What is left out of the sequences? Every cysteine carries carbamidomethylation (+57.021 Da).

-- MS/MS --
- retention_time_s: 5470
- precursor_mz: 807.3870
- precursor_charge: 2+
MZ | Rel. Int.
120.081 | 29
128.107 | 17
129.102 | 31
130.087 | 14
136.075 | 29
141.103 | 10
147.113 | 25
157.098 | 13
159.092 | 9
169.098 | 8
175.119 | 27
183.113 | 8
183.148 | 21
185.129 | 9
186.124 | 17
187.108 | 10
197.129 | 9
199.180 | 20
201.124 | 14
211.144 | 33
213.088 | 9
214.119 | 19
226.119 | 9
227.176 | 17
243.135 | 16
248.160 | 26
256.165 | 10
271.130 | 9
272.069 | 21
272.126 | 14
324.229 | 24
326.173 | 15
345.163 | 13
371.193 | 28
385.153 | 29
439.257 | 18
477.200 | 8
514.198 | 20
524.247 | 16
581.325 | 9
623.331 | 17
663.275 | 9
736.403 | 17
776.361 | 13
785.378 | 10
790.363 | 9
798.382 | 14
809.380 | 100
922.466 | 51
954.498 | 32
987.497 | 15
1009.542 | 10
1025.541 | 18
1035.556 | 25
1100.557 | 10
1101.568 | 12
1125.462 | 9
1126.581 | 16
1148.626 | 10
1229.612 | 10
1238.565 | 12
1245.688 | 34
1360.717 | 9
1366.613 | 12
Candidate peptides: {"(+42.01)-LDGCTAFALVYEGR": "more likely than not, 70%"}
Measured neutral mass: 1612.759 Da
Assigned peaks: 120.081 [imm(F)]; 128.107 [a(1)]; 136.075 [imm(Y)]; 175.119 [y(1)]; 243.135 [a(2)]; 271.130 [b(2)]; 524.247 [y(4)]; 736.403 [y(6)]; 798.382 [prec-H2O^2]; 954.498 [y(8)]; 1025.541 [y(9)]; 1126.581 [y(10)]

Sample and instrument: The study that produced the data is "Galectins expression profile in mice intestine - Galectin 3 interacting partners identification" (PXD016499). Sample: Mus musculus. Experimental condition: strain: C57BL/6; material: jejunum enterocytes. Enzyme used for proteolysis: trypsin. Precursor fragmentation: HCD.